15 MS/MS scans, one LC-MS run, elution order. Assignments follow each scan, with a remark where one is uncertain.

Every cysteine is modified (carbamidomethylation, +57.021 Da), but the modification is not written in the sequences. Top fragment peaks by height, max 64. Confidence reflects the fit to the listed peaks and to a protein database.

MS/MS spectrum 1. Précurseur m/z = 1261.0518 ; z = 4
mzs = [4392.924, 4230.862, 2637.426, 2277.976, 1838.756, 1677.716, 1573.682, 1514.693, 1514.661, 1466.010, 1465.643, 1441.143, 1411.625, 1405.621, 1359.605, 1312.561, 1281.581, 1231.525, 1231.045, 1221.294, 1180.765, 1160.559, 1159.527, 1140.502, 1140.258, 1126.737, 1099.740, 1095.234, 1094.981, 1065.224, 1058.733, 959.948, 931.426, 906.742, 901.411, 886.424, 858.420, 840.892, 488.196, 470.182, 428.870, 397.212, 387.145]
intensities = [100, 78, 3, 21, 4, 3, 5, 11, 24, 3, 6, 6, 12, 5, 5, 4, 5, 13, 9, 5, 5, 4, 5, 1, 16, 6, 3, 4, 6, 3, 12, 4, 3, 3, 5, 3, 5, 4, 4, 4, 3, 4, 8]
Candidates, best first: none found

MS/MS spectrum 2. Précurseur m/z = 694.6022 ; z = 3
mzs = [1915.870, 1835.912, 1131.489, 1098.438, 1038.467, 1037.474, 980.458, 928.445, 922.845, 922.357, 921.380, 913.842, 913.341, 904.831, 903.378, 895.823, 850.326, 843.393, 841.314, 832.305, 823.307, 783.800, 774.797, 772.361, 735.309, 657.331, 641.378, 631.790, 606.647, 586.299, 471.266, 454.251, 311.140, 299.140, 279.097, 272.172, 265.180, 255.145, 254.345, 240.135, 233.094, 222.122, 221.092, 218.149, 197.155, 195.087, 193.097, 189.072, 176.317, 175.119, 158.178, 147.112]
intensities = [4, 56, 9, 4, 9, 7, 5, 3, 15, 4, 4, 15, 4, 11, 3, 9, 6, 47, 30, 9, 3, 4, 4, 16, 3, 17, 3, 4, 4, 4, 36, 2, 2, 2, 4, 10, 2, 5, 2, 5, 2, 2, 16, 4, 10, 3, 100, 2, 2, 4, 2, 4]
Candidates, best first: no reliable match

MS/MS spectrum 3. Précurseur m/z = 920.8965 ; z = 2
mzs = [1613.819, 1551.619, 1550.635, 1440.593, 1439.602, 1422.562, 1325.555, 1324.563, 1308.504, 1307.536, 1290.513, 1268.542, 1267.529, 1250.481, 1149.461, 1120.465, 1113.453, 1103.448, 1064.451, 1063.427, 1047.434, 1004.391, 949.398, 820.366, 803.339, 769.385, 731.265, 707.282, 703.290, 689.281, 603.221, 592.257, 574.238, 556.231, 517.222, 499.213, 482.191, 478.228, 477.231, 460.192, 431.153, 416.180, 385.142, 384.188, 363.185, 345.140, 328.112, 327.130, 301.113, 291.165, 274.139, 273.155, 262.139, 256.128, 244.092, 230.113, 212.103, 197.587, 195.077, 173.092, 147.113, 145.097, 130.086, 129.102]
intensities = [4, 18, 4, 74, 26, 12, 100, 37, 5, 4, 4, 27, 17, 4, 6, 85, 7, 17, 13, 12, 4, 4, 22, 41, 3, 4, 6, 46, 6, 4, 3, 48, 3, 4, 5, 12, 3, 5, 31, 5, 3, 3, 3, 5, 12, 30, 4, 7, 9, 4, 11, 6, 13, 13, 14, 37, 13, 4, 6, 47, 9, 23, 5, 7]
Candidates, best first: no reliable match

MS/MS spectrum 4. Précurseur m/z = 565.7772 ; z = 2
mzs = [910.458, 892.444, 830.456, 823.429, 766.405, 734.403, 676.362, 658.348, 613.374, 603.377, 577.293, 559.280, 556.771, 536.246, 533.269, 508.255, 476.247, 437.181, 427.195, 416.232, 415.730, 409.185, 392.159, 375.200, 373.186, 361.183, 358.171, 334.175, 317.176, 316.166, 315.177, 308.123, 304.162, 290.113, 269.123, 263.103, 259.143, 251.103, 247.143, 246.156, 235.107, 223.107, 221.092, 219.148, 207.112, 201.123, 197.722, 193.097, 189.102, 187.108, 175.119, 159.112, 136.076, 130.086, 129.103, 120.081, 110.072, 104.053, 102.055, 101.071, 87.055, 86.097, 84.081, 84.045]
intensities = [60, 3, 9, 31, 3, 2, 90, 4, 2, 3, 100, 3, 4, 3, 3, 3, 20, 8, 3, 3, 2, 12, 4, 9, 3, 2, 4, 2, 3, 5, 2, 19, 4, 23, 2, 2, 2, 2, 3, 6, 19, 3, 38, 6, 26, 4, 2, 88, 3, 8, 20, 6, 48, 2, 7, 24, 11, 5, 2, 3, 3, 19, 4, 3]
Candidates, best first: no confident match

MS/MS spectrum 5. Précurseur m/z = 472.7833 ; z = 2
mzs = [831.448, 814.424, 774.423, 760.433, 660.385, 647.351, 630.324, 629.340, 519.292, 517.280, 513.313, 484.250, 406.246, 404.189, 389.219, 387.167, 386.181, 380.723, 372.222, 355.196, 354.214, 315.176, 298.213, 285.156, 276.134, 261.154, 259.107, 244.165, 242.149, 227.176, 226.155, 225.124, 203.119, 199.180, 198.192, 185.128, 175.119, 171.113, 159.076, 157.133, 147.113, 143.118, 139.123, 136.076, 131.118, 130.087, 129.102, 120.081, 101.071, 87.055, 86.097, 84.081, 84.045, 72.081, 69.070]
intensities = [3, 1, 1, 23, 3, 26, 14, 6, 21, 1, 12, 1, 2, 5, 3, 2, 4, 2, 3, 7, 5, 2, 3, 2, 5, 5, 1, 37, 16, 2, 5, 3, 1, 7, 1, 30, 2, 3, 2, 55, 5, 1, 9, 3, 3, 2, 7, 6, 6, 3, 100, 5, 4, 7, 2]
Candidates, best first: unknown

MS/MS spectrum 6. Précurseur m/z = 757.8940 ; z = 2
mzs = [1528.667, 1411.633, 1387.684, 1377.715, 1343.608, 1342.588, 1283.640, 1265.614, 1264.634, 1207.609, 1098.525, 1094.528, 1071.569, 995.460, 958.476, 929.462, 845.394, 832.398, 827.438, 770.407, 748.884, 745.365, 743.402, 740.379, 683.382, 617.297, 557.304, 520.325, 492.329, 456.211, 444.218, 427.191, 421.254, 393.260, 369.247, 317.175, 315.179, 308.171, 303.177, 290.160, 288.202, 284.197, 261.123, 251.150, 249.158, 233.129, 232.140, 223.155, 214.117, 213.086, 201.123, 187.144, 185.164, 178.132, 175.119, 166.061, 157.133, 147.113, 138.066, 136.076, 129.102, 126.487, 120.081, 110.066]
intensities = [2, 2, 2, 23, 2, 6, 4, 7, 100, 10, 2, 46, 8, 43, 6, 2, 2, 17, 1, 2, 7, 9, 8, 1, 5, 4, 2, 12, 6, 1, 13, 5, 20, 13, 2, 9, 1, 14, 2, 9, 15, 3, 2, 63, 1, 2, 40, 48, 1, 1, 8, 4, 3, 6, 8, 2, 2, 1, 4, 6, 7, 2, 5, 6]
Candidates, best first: none found

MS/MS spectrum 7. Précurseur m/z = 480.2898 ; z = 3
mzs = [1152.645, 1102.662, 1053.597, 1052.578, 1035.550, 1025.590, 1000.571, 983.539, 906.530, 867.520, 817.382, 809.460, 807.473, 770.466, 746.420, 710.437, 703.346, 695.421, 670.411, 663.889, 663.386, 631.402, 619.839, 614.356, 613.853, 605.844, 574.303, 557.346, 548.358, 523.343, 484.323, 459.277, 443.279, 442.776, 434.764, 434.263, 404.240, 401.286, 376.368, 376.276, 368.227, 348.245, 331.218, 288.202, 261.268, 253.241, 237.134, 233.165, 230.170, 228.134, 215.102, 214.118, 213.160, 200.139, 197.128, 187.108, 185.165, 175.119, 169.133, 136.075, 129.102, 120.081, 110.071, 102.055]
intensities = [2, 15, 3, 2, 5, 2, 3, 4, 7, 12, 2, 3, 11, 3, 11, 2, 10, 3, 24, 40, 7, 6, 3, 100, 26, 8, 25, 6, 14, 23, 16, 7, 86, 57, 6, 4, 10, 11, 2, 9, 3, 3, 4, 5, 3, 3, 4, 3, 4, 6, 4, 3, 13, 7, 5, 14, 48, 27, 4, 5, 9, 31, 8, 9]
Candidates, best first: unidentified

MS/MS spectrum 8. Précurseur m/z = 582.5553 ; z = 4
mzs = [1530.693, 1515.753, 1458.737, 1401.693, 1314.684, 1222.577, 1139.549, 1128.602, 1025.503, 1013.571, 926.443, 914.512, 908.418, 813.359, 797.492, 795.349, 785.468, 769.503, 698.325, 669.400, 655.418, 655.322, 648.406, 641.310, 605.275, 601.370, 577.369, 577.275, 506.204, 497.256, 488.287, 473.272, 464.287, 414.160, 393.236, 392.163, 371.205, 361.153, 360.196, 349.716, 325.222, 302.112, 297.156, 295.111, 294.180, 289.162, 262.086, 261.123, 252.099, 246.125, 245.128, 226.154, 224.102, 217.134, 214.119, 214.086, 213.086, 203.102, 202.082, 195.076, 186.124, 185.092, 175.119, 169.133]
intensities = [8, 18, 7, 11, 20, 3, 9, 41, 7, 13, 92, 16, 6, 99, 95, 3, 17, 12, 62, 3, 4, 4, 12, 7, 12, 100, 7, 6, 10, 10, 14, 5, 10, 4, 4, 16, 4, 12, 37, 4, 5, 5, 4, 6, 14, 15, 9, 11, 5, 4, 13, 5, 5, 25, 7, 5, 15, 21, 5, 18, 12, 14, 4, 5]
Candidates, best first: no reliable match
Part of the spectrum fits: ETGGSWDVEHAIGLFK, 3+, precursor 582.62. Ions: y2 (294.180), y4 (464.287), y5 (577.369), y6 (648.406), y7 (785.468), y8 (914.512), y9 (1013.571), y10 (1128.602), y11 (1314.684), y13 (1458.737), y14 (1515.753)

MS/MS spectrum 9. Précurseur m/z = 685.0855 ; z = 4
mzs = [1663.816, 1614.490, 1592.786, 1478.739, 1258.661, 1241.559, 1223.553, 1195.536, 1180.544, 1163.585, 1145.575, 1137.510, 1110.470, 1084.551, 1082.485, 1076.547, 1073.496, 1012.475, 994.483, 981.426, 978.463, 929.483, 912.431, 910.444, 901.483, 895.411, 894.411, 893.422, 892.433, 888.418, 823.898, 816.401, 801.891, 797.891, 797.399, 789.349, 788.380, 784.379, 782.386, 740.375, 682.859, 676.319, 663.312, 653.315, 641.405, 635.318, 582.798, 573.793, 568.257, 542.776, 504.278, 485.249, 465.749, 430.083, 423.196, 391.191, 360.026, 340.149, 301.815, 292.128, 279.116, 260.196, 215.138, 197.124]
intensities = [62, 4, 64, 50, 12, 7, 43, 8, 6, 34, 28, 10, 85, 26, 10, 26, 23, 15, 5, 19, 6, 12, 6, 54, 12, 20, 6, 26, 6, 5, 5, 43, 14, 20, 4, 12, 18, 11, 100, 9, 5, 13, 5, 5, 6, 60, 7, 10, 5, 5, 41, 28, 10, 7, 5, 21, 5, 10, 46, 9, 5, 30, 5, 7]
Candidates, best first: unassigned

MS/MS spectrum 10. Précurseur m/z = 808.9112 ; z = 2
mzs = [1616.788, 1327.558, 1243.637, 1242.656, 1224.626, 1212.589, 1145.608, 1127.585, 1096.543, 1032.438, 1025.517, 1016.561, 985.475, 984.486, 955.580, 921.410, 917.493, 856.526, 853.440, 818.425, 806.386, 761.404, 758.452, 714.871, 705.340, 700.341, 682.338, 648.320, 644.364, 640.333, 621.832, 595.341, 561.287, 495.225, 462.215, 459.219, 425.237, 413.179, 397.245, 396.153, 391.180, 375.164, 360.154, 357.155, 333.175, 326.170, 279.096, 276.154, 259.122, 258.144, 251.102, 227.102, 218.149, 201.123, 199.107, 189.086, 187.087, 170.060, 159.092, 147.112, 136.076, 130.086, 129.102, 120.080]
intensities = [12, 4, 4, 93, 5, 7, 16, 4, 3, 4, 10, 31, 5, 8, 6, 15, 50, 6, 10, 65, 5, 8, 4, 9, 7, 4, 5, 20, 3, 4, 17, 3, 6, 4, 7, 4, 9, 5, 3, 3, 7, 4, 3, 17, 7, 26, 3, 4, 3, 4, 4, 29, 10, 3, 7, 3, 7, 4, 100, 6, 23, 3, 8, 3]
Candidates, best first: no confident match

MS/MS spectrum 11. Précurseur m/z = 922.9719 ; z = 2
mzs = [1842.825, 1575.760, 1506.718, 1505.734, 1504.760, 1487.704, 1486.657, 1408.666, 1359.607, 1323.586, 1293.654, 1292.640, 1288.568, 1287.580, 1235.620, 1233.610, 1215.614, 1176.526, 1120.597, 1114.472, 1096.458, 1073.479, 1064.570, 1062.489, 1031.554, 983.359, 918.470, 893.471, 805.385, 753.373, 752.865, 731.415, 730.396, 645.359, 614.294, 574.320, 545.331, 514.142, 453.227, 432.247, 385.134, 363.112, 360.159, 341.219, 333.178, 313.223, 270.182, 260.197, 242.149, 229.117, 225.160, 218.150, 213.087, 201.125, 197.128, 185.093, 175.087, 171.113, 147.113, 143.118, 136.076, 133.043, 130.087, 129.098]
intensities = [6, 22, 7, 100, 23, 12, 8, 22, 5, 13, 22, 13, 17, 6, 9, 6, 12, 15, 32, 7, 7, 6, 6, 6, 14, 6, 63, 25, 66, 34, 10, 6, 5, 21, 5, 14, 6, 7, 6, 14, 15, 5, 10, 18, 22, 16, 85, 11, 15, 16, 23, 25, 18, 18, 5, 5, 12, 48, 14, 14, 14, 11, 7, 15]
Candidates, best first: no confident match

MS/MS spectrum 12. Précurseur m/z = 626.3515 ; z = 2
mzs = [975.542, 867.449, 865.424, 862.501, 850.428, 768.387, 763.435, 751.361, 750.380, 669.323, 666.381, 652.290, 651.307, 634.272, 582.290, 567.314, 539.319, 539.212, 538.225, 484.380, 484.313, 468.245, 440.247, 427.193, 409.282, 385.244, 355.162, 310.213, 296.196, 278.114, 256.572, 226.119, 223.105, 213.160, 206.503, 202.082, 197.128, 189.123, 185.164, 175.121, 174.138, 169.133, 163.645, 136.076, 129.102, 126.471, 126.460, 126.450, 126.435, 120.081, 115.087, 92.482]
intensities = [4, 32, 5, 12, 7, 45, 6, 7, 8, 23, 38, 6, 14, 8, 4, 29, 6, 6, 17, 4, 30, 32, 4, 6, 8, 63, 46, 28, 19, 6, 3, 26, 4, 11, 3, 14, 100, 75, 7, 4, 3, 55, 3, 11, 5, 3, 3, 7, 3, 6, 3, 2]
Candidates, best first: not identified

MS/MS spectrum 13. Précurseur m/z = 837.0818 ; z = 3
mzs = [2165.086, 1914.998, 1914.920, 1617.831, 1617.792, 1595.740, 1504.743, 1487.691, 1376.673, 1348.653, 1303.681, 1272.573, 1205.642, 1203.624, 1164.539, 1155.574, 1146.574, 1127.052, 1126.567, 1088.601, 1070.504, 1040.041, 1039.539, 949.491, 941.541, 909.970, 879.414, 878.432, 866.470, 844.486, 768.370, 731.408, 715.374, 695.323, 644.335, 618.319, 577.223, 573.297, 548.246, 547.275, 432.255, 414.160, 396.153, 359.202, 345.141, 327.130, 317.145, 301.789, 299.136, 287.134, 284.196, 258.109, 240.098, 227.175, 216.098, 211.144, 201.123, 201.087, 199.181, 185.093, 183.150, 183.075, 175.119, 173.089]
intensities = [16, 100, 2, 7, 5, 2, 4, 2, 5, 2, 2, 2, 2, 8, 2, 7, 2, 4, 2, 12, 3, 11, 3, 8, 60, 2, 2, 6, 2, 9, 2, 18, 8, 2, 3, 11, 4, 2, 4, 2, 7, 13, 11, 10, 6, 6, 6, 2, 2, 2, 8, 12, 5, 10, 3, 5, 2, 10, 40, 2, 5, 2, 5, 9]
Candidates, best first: no confident match

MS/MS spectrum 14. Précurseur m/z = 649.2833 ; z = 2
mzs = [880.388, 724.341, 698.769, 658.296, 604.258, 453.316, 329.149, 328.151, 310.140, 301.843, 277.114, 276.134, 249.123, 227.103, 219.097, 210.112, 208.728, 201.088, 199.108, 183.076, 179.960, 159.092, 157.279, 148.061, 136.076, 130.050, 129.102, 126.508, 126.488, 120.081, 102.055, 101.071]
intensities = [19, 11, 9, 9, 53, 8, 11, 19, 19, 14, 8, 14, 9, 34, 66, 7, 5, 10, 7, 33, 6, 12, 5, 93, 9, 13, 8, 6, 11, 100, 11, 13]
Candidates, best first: not identified

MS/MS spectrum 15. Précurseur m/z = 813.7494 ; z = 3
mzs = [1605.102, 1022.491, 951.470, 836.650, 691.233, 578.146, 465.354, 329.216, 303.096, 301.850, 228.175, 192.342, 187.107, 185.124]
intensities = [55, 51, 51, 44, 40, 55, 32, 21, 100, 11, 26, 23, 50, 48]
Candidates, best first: not identified

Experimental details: Sample species: Sordaria macrospora. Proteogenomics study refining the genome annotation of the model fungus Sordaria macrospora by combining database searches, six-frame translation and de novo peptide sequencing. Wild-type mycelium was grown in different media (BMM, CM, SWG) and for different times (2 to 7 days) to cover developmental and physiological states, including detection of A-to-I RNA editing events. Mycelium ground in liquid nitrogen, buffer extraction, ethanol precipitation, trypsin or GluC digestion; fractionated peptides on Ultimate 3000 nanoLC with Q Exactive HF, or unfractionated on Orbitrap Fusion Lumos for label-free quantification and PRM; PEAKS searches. Sample details: strain: R19027 (wild type); genotype: wild type; genome: PRJNA391581; material: mycelium; time: 7 days; medium: BMM liquid medium; method: trypsin digestion, pH 8. Enzyme used for proteolysis: trypsin.